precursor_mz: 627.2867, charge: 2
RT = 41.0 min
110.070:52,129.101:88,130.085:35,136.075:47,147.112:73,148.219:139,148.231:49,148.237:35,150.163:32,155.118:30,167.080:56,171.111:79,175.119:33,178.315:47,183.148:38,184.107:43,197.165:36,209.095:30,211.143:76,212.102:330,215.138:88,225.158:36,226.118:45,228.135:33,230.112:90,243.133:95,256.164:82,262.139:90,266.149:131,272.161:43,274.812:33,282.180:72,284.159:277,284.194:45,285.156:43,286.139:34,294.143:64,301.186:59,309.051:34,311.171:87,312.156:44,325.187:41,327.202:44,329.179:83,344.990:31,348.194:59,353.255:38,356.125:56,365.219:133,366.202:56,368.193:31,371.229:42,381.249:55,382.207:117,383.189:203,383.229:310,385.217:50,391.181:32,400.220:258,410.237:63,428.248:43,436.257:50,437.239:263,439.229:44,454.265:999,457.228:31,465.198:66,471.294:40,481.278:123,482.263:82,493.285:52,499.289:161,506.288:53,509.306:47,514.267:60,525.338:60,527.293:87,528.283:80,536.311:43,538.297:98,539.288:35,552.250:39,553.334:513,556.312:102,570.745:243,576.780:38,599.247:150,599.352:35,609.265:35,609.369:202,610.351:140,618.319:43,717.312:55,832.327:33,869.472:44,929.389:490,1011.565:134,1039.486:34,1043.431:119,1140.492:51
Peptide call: IPNPDYYEDK
Reliability: 99%
Runners-up: none
Error: -1.9 ppm
Explained intensity: 16%
Backbone bonds with an ion: 8 of 9
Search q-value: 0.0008
Protein match: Calnexin (FGENESH: predicted gene_1.472, A0A0K3CBU3)
Residues: 363-372
Neutral mass: 1252.559 Da
Order not shown by the fragments: none
Interpreted peaks:
129.10,y1-H2O
130.09,y1-NH3
136.08,imm(Y)
147.11,y1
183.15,a2
211.14,b2
262.14,y2
325.19,b3
391.18,y3
465.20,y7 2+
570.75,y9 2+
717.31,y5
832.33,y6
929.39,y7
1043.43,y8
1140.49,y9

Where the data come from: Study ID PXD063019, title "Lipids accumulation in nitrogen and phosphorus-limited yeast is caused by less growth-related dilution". The study covers Yarrowia lipolytica and Rhodotorula toruloides. Digestion was done with trypsin. Which fragmentation method? HCD.